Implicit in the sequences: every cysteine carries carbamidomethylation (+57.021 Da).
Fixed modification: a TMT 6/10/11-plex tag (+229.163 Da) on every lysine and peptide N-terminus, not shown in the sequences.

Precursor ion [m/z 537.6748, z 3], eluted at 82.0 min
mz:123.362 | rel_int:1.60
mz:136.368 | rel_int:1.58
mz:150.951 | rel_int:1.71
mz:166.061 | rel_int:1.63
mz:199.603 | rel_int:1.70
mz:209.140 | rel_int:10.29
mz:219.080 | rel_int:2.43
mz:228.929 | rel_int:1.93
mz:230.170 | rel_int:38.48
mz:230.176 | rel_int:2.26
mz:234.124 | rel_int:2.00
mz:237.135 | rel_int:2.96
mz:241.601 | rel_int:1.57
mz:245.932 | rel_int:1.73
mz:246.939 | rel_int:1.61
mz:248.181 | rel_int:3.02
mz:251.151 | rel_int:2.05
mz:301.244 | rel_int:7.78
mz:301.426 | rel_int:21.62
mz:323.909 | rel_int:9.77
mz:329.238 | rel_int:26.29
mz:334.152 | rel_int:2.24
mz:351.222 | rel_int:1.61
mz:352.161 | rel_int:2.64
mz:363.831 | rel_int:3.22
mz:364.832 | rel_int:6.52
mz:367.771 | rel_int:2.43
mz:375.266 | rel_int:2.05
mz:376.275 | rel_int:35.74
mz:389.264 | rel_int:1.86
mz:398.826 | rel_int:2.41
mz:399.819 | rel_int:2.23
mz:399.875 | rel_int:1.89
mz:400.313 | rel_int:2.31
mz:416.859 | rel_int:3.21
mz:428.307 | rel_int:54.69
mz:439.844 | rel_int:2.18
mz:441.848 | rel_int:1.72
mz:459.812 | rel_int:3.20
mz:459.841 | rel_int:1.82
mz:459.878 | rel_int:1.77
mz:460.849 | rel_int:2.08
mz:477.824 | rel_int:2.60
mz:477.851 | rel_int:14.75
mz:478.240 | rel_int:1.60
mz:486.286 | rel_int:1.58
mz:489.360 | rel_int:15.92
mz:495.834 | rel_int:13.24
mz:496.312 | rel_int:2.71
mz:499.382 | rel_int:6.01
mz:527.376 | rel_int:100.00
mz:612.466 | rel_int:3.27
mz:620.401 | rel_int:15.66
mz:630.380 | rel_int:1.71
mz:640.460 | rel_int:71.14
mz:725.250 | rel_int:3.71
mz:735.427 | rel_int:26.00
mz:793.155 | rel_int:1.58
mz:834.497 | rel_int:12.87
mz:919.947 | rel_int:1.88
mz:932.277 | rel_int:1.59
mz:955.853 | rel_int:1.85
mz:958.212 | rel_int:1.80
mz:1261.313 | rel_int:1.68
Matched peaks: int HV-CO = 209.140, whole tag = 230.170, int HV = 237.135, int LH = 251.151, a1 = 301.244, b1 = 329.238, int HVD = 352.161, y1 = 376.275, b5^2+ = 389.264, a2 = 400.313, b2 = 428.307, y6^2+ = 486.286, y2 = 489.360, b7^2+ = 496.312, a3 = 499.382, b3 = 527.376, a4 = 612.466, y3 = 620.401, b4 = 640.460, y4 = 735.427, y5 = 834.497
Likeliest peptide: VVVLHVDMLK [99%]
Elemental formula: C69[13C]8H133N15[15N]2O17S
Calculated mass: 1609.9995 Da
Precursor error: +1.9 ppm
Intensity explained: 75%
Bonds covered: 9 of 9
From protein: Protein RRP5 homolog (Pdcd11, Q6NS46)
Residues: 894-903
Species: Mus musculus
Observed mass: 1610.003 Da

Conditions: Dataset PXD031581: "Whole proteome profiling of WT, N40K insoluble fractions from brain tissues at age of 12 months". The sample originates from Mus musculus. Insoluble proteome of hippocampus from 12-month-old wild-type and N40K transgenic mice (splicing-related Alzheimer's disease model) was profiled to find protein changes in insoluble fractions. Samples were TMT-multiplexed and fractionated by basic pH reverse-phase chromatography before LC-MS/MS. Sample conditions: run type: fraction series; material: hippocampus; time: 12 months of age; extract: RIPA-insoluble fraction (8 M urea, 2% SDS); tmt mix: wild type and N40K transgenic; fraction: 33. Protein cleavage by trypsin. The instrument was Q Exactive HF, and the fragmentation method was HCD.